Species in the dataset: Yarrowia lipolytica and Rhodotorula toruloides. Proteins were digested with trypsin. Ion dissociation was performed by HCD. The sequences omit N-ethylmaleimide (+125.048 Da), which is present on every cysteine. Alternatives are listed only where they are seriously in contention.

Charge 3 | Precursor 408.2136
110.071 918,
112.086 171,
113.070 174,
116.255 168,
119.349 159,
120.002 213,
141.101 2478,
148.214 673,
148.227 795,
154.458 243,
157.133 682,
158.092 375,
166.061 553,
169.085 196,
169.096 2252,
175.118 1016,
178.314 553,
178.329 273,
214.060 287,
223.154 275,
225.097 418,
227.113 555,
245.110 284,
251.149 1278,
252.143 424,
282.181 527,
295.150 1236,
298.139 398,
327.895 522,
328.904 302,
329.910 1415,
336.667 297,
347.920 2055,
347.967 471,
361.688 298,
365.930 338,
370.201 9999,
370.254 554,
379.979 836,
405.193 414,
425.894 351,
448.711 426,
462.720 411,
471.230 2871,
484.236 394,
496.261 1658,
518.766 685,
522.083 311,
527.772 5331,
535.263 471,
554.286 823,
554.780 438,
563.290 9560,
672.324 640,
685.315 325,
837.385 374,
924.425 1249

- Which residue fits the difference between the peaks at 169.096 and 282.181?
  Measured gap 113.085 versus residue mass 113.084: a match to leucine or isoleucine (L/I).

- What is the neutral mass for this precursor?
  1221.619 Da, which is the difference m/z − 1.00728 multiplied by 3.

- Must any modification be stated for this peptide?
  No, none.

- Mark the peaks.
  110.07 is H immonium | 112.09 is R-NH3 immonium | 141.10 is a2 | 158.09 is y1-NH3 | 169.10 is b2 | 175.12 is y1 | 225.10 is internal HS | 282.18 is b3 | 361.69 is y6-NH3(2+) | 370.20 is y6(2+) | 462.72 is y8-NH3(2+) | 471.23 is y8(2+) | 484.24 is b5 | 496.26 is y4 | 518.77 is y9-H2O(2+) | 527.77 is y9(2+) | 554.29 is y10-H2O(2+) | 554.78 is y10-NH3(2+) | 563.29 is y10(2+) | 924.43 is y8-NH3

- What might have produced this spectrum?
  PAISDSRPHSR
Estimated confidence: very strong

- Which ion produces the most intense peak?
  The peak at m/z 370.201 comes from y6(2+), that is, the last 6 residues (SRPHSR), charge 2+.

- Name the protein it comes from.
  RHTO0S26e00848g1_1 (RHTO0S_26e00848g, A0A061BHC5, Rhodotorula toruloides), residues 355 to 365.

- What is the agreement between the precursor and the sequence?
  Theoretical m/z 408.2144; mass error -2.0 ppm.

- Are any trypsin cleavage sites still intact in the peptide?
  Missed sites: 0.